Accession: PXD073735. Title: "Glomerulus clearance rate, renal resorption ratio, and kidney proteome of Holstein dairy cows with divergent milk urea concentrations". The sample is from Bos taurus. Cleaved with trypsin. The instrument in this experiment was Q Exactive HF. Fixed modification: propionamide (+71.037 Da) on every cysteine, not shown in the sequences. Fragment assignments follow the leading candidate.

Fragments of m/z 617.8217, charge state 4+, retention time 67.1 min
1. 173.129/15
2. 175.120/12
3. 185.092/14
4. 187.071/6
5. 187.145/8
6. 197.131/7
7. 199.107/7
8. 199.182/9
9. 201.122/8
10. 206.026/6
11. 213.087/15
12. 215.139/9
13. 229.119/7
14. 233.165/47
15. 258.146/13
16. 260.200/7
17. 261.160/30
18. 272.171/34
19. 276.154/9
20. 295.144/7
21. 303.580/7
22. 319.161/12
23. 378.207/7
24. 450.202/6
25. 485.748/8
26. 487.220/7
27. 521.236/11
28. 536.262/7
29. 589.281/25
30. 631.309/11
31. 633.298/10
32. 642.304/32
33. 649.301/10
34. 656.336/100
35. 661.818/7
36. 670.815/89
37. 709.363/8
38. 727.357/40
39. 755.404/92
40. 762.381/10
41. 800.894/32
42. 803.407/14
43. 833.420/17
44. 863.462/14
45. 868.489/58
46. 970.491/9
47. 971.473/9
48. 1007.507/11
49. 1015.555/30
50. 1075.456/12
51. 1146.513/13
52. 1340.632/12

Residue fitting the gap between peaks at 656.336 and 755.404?
Observed difference: 99.068. Matching residue: valine (V). Residue mass: 99.068.

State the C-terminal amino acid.
K, that is, lysine.

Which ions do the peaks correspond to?
| m/z | ion |
|---|---|
| 319.161 | y3 |
| 450.202 | y4 |
| 521.236 | y5 |
| 649.301 | y6 |
| 762.381 | y7 |
| 833.420 | y8 |
| 970.491 | y9 |
| 485.748 | y9²⁺ |
| 536.262 | y10²⁺ |
| 642.304 | y12²⁺ |
| 1340.632 | y13 |
| 670.815 | y13²⁺ |
| 727.357 | y14²⁺ |
| 800.894 | y15²⁺ |
| 656.336 | b6 |
| 755.404 | b7 |
| 378.207 | b7²⁺ |
| 868.489 | b8 |
| 1015.555 | b9 |
| 633.298 | y12-H2O²⁺ |
| 661.818 | y13-H2O²⁺ |
| 185.092 | internal PD-CO |
| 213.087 | internal PD |
| 233.165 | internal IF-CO |
| 261.160 | internal IF |

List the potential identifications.
  RLAAEDVIFIGPDTHAIQAMGDK, 99%

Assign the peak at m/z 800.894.
m/z 800.894 represents y15²⁺, namely the last 15 residues (FIGPDTHAIQAMGDK), charge 2+.